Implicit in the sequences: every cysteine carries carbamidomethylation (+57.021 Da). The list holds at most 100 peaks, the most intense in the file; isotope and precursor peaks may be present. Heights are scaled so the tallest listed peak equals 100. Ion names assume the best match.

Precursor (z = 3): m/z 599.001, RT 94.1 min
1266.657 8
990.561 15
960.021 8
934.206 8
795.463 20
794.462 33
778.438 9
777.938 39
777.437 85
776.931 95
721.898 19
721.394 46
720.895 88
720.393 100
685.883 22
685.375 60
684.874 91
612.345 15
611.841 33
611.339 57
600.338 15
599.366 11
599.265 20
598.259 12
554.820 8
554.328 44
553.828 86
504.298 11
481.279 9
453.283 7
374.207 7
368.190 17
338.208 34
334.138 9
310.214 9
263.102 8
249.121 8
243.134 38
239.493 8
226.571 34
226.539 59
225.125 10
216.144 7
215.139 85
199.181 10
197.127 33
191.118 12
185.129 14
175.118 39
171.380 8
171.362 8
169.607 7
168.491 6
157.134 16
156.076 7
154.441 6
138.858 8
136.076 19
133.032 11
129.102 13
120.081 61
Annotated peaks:
175.118 y1 +R
794.462 y6
504.298 y8^2 +GR
553.828 y9^2 +V
611.339 y10^2 +D
684.874 y11^2 +F
720.393 y12^2 +A
776.931 y13^2 +L
243.134 b2 +EL
990.561 y8-NH3
225.125 b2-H2O
338.208 b3-H2O
215.139 a2
157.134 int. LA-CO
185.129 int. LA
197.127 int. PV
263.102 int. FD
334.138 int. AFD
120.081 Imm-F
136.076 Imm-Y
216.144 a2 13C
554.328 y9^2 13C
611.841 y10^2 13C
612.345 y10^2 13C2
685.375 y11^2 13C
720.895 y12^2 13C
721.394 y12^2 13C2
721.898 y12^2 13C3
777.437 y13^2 13C
777.938 y13^2 13C2
778.438 y13^2 13C3
795.463 y6 13C
Peptide call: ELLAFDVGRPVFYLR
Confidence: 99%
Other possibilities: none close
Modifications: none | Monoisotopic mass: 1793.9828 Da | Share of listed intensity explained: 78% | Bond coverage: 8 of 14 | Source protein: Reverse gyrase (rgy, A0ABX5QV74) | Species: Fervidobacterium changbaicum | Observed mass: 1793.981 Da | Residues the ladder does not order: E1-L2, G8-R9, P10-L14

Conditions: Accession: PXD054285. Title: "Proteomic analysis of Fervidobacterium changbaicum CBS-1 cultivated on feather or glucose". Material from Fervidobacterium changbaicum was analysed. Experimental condition: strain: CBS-1; genome: CP026721. Proteins were subjected to digestion with trypsin. Analysis was carried out on Orbitrap Exploris 480.